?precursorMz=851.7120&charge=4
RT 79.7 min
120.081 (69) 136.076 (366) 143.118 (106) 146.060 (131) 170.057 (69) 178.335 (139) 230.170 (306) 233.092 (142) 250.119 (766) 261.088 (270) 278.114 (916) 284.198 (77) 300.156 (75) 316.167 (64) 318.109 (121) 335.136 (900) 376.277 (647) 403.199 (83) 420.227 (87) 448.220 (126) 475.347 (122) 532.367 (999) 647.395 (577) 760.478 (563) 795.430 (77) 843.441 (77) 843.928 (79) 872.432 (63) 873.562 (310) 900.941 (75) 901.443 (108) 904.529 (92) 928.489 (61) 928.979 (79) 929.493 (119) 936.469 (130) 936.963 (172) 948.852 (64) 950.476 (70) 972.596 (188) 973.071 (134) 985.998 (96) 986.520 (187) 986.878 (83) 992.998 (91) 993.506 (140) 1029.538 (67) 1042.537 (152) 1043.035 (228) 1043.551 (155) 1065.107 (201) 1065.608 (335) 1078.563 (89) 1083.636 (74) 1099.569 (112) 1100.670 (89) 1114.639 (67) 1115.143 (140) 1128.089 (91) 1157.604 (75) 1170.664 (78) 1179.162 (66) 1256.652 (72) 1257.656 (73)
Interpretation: NYGILADATEQVGQHK(tmt)DAYQVILDGVK(tmt), probability 90%
Modifications: a TMT 6/10/11-plex tag on K16 and a TMT 6/10/11-plex tag on K27 | Molecular formula: C146[13C]8H245N37[15N]2O47 | Theoretical neutral mass: 3402.8189 Da | Mass error: -0.0 ppm | Bonds covered: 11 of 26 | Precursor neutral mass: 3402.819 Da | Order taken from the database: N1-Y2, L5-Q11, G13-V21
Annotation:
120.081 (69) [?] 136.076 (366) [imm. Y] 143.118 (106) [?] 146.060 (131) [?] 170.057 (69) [?] 178.335 (139) [?] 230.170 (306) [intact tag] 233.092 (142) [?] 250.119 (766) [a2+] 261.088 (270) [b2-NH3+] 278.114 (916) [b2+] 284.198 (77) [GIL internal] 300.156 (75) [LAD internal] 316.167 (64) [?] 318.109 (121) [b3-NH3+] 335.136 (900) [b3+] 376.277 (647) [y1+] 403.199 (83) [?] 420.227 (87) [a4+] 448.220 (126) [b4+] 475.347 (122) [y2+] 532.367 (999) [y3+] 647.395 (577) [y4+] 760.478 (563) [y5+] 795.430 (77) [?] 843.441 (77) [?] 843.928 (79) [?] 872.432 (63) [?] 873.562 (310) [y6+] 900.941 (75) [?] 901.443 (108) [b9-H2O+] 904.529 (92) [?] 928.489 (61) [?] 928.979 (79) [?] 929.493 (119) [?] 936.469 (130) [?] 936.963 (172) [?] 948.852 (64) [?] 950.476 (70) [?] 972.596 (188) [?] 973.071 (134) [?] 985.998 (96) [?] 986.520 (187) [?] 986.878 (83) [?] 992.998 (91) [?] 993.506 (140) [?] 1029.538 (67) [?] 1042.537 (152) [?] 1043.035 (228) [?] 1043.551 (155) [?] 1065.107 (201) [y15++] 1065.608 (335) [y15++ 13C] 1078.563 (89) [?] 1083.636 (74) [?] 1099.569 (112) [?] 1100.670 (89) [?] 1114.639 (67) [y16++] 1115.143 (140) [y16++ 13C] 1128.089 (91) [?] 1157.604 (75) [?] 1170.664 (78) [?] 1179.162 (66) [?] 1256.652 (72) [?] 1257.656 (73) [?]

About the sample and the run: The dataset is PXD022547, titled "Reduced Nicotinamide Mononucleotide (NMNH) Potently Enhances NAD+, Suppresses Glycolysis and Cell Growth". This one is from Homo sapiens. Sample conditions: material: cultured cells. Digest: trypsin. MS instrument: Orbitrap Fusion Lumos | fragmentation: HCD.